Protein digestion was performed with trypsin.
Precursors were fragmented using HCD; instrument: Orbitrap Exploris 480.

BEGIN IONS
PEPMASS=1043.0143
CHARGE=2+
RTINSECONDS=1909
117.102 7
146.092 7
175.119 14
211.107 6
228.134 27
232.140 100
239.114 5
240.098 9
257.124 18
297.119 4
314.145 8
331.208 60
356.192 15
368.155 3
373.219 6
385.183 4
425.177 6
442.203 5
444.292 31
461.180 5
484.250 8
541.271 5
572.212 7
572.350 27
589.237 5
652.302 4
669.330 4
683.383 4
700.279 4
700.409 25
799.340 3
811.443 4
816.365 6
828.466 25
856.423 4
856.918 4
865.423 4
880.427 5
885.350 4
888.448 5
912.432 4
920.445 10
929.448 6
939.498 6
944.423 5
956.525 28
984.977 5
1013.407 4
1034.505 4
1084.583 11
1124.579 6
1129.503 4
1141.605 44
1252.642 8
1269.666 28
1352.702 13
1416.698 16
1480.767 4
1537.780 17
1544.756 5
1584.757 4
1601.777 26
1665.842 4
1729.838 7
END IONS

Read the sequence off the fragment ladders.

The precursor at m/z 1043.0143 with charge 2+ has a neutral mass of 2084.014 Da.

y ladder as read from the C-terminus, with water plus a proton (19.018) as the base:
y1 175.119: +156.101 = R
y2 232.140: +57.021 = G
y3 331.208: +99.068 = V
y4 444.292: +113.084 = L/I
y5 572.350: +128.058 = Q
y6 700.409: +128.059 = Q
y7 828.466: +128.057 = Q
y8 956.525: +128.059 = Q
y9 1084.583: +128.058 = Q
y10 1141.605: +57.022 = G
y11 1269.666: +128.061 = Q
y12 1416.698: +147.032 = M(+15.99)
y13 1544.756: +128.058 = Q
y14 1601.777: +57.021 = G
y15 1729.838: +128.061 = Q
Difference between MH+ and the last y ion: 355.18 = an open gap

Start at 1.007 (a proton) and follow the b series from the N-terminus:
b2 228.134: +227.127 = a gap, perhaps A + R, or L/I + N, or Q + V
b3 356.192: +128.058 = Q
b4 484.250: +128.058 = Q
b5 541.271: +57.021 = G
b6 669.330: +128.059 = Q
b7 816.365: +147.035 = M(+15.99)
b8 944.423: +128.058 = Q
b10 1129.503: +185.080 = a gap, perhaps A + N, or G + Q

These singly charged ions give only part of the sequence: <gap 227.127>QQGQM(ox)QGQQQQQLVGR. I and L are not distinguished.

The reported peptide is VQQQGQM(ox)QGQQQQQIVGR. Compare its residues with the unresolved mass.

Gap 227.127 -> VQ (227.127)
The peptide's calculated mass is 2084.018 Da.

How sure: firm
Assignments: {"y1": 175.12, "b2-NH3": 211.11, "b2": 228.13, "y2": 232.14, "int QQ": 257.12, "int QQG": 314.15, "y3": 331.21, "b3": 356.19, "int QQQ": 385.18, "int QQQG": 442.20, "y4": 444.29, "int QGQM(ox)": 461.18, "b4": 484.25, "b5": 541.27, "y5": 572.35, "b6-NH3": 652.30, "b6": 669.33, "y6-NH3": 683.38, "y6": 700.41, "b7-NH3": 799.34, "y7-NH3": 811.44, "b7": 816.37, "y7": 828.47, "y15^2+": 865.42, "b8-CH4SO": 880.43, "y16^2+": 929.45, "y8-NH3": 939.50, "b8": 944.42, "y8": 956.53, "precursor-NH3^2+": 1034.51, "y9": 1084.58, "y10-NH3": 1124.58, "b10": 1129.50, "y10": 1141.61, "y11-NH3": 1252.64, "y11": 1269.67, "y12-CH4SO": 1352.70, "y12": 1416.70, "y13-CH4SO": 1480.77, "y14-CH4SO": 1537.78, "y13": 1544.76, "y14-NH3": 1584.76, "y14": 1601.78, "y15-CH4SO": 1665.84, "y15": 1729.84}